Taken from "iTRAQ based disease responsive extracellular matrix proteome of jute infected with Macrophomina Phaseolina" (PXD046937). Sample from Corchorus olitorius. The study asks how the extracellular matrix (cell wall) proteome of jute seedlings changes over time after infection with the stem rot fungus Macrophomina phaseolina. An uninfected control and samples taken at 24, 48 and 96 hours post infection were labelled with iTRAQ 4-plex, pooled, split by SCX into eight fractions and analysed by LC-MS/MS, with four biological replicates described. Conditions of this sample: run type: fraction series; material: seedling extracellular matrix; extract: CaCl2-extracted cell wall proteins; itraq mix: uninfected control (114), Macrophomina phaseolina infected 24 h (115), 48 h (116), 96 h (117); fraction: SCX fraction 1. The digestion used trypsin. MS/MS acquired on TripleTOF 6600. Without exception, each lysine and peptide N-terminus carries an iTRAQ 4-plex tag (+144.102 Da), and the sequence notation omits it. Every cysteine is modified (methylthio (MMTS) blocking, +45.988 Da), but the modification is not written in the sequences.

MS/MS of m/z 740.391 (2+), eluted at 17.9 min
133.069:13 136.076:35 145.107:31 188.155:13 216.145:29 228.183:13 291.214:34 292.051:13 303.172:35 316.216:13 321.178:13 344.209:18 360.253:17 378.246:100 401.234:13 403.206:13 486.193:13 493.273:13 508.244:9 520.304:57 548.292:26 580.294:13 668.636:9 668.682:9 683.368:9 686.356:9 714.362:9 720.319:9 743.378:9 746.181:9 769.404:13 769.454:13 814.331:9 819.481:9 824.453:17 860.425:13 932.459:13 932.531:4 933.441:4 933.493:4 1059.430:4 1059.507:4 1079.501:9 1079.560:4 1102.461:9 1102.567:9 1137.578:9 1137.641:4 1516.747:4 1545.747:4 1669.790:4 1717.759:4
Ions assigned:
  291.214 y1 +K
  378.246 y2 +S
  493.273 y3 +D
  1079.560 y7
  216.145 b1 +A
  344.209 b2 +Q
  401.234 b3 +G
  548.292 b4 +F
  824.453 b6 +YL
  188.155 a1
  316.216 a2
  136.076 imm(Y)
Potential peptides: {"AQGFYLYDSK": "99%"}
Molecular formula: C64[13C]6H102N14[15N]2O19
Calculated monoisotopic mass: 1478.7649 Da
Backbone bonds with an ion: 8 of 9
Protein: Dirigent protein (COLO4_21757, A0A1R3IR96)
Position in protein: 51-60
Species: Corchorus olitorius
Precursor neutral mass: 1478.767 Da
Order taken from the database: Y5-L6